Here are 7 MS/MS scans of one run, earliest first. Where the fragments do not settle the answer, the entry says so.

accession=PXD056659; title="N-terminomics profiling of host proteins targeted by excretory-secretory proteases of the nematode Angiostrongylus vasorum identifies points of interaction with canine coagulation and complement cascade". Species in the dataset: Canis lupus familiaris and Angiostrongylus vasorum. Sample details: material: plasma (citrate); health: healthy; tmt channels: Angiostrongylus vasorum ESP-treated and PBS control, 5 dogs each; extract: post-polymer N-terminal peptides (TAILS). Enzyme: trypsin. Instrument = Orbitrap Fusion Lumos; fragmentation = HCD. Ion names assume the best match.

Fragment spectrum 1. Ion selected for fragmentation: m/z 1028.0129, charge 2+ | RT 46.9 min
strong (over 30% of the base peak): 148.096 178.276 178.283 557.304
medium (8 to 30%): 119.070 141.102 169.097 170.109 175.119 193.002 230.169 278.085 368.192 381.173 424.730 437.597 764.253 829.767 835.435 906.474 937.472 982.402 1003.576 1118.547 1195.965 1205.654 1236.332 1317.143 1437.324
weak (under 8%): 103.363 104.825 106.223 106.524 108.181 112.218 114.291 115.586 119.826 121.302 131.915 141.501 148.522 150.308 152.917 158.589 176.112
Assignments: 175.119 y1, 230.169 intact tag, 381.173 internal PDAP, 557.304 y5, 835.435 b6, 906.474 b7, 937.472 y9, 1118.547 b9
Match: [TMT6plex]-STSQTTAPDAPPDPAVDR
Match confidence: leaning

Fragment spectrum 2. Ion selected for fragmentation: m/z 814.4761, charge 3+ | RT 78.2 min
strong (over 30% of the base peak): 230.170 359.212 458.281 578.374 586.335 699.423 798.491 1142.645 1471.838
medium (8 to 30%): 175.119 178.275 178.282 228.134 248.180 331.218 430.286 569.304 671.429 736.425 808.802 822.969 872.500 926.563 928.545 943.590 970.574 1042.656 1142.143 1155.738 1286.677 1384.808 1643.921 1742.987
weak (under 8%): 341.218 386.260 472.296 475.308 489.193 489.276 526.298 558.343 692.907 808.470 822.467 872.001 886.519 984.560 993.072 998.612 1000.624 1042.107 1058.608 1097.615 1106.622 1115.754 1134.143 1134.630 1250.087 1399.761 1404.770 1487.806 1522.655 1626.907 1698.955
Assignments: 175.119 y1, 228.134 internal QV, 230.170 intact tag, 341.218 internal LQV, 430.286 a2, 458.281 b2, 558.343 a3, 569.304 b3-NH3, 578.374 b6^2, 586.335 b3, 798.491 b5, 808.470 p-H2O^3, 808.802 p-NH3^3, 822.467 y12^2, 822.969 y12^2 iso1, 928.545 y14^2, 1134.143 b16^2, 1155.738 b6, 1286.677 y11, 1626.907 y12-NH3, 1643.921 y12
Match: [TMT6plex]-DLQVLK[TMT6plex]PEPNLLYGDLR
Match confidence: doubtful
Next best: [TMT6plex]-DLQLVK[TMT6plex]PEPNLLYGDLR [doubtful]
These differ by one swap of neighbours.

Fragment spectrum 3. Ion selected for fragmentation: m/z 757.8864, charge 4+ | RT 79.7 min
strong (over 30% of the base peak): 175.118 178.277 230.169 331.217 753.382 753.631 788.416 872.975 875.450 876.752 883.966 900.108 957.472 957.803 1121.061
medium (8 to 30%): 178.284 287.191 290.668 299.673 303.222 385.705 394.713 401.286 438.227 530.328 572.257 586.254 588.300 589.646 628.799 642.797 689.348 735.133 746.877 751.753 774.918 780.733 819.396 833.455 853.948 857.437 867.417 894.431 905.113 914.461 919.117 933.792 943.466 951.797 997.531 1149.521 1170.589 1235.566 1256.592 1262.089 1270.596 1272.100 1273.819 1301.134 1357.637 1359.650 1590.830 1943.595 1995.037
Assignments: 175.118 y1, 230.169 intact tag, 303.222 a1, 331.217 b1, 401.286 y3, 530.328 y4, 588.300 b3, 589.646 y13^3, 689.348 b4, 753.382 p-H2O^4, 753.631 p-NH3^4, 780.733 y18^3, 788.416 b5, 819.396 y6, 857.437 b6-H2O, 875.450 b6, 883.966 y13^2, 900.108 y21^3, 997.531 y15^2, 1121.061 y17^2, 1149.521 b8, 1170.589 y18^2, 1301.134 y20^2, 1359.650 b10
Match: [TMT6plex]-TPC[Carbamidomethyl]TVSC[Carbamidomethyl]NIPVVSGK[TMT6plex]EC[Carbamidomethyl]EEIIR with a sodium ion in place of a proton (+21.982 Da) (unlocalised)
Match confidence: fairly confident

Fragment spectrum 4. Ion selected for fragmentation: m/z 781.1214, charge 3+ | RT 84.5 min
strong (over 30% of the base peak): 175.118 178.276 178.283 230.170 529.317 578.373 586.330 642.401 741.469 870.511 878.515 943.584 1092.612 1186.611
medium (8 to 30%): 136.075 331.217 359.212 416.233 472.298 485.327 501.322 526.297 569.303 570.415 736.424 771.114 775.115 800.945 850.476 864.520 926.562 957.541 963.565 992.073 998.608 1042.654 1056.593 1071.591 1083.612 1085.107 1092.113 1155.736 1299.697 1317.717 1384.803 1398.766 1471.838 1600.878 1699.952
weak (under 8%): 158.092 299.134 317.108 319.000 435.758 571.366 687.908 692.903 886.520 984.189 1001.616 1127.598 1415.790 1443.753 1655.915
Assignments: 158.092 y1-NH3, 175.118 y1, 230.170 intact tag, 299.134 internal PGGS, 472.298 y7^2, 569.303 y6-NH3, 570.415 internal LVK[TMT6plex], 578.373 y9^2, 586.330 y6, 775.115 p-H2O^3, 878.515 b12^2, 926.562 y7-NH3, 943.584 y7, 1042.654 y8, 1071.591 b8, 1155.736 y9, 1186.611 b9, 1299.697 b10, 1398.766 b11
Match: [TMT6plex]-VQLVESGEDLVK[TMT6plex]PGGSLR
Match confidence: fairly confident

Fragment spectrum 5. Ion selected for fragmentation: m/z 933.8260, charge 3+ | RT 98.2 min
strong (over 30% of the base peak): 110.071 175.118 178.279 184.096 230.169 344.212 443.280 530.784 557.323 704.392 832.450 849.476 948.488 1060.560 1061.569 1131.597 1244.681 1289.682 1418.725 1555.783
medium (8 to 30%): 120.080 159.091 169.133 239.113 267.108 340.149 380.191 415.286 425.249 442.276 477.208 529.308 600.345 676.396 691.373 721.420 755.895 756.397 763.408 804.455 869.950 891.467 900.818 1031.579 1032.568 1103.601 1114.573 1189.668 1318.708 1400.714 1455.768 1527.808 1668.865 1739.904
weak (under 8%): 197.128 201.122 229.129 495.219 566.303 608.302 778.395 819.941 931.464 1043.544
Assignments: 120.080 immonium F, 175.118 y1, 230.169 intact tag, 763.408 y16-NH3^2
Match: [TMT6plex]-PEC[Carbamidomethyl]FGPALRGEGGSGLLAAIEEAIR
Match confidence: doubtful
Next best: [TMT6plex]-SNC[Carbamidomethyl]N[Deamidated]VAVINVGAPAAGMNAAVRSAVR [doubtful]; [TMT6plex]-SNC[Carbamidomethyl]NVAVINVGAPAAGMNAAVRSAVR via the M+1 peak [doubtful]; [TMT6plex]-SN[Deamidated]C[Carbamidomethyl]NVAVINVGAPAAGMNAAVRSAVR [doubtful]

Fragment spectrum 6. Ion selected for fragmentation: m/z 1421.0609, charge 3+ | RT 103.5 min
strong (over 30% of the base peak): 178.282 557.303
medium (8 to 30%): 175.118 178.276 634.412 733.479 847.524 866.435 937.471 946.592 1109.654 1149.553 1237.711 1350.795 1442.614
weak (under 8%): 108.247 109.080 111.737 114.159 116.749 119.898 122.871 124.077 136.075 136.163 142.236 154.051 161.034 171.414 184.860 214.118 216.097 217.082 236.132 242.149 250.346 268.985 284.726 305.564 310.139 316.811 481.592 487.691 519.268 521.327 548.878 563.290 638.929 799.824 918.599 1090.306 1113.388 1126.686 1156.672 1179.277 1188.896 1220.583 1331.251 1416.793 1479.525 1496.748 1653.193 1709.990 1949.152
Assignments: 136.075 immonium Y, 175.118 y1, 214.118 internal VN, 216.097 internal QS, 217.082 internal SE, 242.149 internal QI, 310.139 internal PPD, 521.327 b2, 557.303 y5, 634.412 b3, 733.479 b4, 847.524 b5, 866.435 y8, 918.599 a6, 937.471 y9, 946.592 b6, 1109.654 b7, 1149.553 y11, 1220.583 y12, 1237.711 b8, 1350.795 b9
Match: K[TMT6plex]YIVNVYQISEEGEQSLILSTSQTTAPDAPPDPAVDR
Match confidence: fairly confident

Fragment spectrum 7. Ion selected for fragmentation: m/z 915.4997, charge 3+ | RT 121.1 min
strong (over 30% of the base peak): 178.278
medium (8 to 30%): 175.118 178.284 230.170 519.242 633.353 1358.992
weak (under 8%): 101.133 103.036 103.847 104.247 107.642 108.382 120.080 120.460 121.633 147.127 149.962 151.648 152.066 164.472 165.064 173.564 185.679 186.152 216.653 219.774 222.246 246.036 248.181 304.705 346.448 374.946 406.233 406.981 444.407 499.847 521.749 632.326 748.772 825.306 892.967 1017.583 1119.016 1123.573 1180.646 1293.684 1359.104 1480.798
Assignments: 120.080 immonium F, 175.118 y1, 230.170 intact tag, 519.242 b2, 632.326 b3, 633.353 b6^2, 892.967 b11^2, 1017.583 y9, 1180.646 y10
Match: [TMT6plex]-C[Carbamidomethyl]ELFEK[TMT6plex]LGEYGFQNALLVR
Match confidence: fairly confident